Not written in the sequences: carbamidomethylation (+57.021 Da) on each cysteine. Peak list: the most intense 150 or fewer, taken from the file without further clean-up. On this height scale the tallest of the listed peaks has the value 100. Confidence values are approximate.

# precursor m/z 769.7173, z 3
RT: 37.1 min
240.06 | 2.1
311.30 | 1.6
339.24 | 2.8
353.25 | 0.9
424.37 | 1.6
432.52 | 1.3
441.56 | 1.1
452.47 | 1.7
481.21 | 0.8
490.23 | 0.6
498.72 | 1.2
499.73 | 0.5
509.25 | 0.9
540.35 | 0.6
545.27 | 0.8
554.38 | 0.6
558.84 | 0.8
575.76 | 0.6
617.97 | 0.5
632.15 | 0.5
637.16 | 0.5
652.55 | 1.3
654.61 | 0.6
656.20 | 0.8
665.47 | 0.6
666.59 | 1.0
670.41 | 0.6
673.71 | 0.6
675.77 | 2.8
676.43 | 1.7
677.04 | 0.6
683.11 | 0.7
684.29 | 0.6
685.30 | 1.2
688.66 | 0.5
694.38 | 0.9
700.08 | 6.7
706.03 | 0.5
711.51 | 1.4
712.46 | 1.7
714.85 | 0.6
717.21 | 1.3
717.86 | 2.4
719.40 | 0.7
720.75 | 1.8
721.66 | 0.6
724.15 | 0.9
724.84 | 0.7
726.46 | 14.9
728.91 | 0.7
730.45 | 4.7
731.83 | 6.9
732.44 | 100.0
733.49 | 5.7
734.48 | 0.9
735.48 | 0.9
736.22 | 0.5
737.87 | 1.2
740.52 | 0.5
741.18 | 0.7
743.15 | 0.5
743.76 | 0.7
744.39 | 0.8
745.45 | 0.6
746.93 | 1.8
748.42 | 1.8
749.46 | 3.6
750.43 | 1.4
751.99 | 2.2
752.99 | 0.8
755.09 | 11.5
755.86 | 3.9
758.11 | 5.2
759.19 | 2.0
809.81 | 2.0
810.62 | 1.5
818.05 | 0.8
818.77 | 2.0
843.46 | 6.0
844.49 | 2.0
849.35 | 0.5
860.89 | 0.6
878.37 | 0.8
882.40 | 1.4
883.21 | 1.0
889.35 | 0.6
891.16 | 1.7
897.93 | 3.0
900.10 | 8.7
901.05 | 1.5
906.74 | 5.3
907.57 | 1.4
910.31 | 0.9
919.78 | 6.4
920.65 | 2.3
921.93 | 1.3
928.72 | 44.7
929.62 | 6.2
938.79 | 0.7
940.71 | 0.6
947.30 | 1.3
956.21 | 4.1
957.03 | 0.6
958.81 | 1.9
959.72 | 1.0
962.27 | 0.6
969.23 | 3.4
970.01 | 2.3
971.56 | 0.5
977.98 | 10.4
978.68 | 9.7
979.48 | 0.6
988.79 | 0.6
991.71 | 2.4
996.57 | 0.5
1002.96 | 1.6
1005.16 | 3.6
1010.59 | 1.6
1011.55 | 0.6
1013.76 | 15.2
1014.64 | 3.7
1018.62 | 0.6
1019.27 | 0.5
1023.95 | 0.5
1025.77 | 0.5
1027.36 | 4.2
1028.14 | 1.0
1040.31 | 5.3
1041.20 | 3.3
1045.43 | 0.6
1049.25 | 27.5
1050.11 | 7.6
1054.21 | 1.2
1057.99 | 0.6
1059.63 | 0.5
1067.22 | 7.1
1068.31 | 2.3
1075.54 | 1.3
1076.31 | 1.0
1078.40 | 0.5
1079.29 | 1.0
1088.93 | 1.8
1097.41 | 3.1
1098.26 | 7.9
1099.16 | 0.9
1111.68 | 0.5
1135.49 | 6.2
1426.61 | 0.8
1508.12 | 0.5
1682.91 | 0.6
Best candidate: IPAAVGYQPTLAEDLGQLQER plus a calcium ion in place of two protons (+37.947 Da), site not determined
Certainty: 90%
Protein's organism: Trypanosoma brucei
Peak identities:
mz,ion
730.45,y6
732.44,b14++
843.46,y7
844.49,y7 M+1
900.10,y15++
928.72,y16++
977.98,y17++
1013.76,y18++
1049.25,y19++
1067.22,b20++
1097.41,y20++

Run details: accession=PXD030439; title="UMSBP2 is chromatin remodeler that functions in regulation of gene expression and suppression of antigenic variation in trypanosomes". Sample origin: Trypanosoma brucei. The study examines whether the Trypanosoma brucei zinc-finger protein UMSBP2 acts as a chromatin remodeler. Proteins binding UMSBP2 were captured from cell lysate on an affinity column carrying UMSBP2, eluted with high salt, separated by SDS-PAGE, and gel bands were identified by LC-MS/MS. Conditions of this sample: material: cell lysate; treatment: affinity pull-down with TbUMSBP2 bait; extract: high-salt eluate, SDS-PAGE gel band, tryptic digest. The proteins had been digested by trypsin. Instrument = LTQ Orbitrap; fragmentation = CID. The fragment scans are low resolution (about ±0.5 m/z).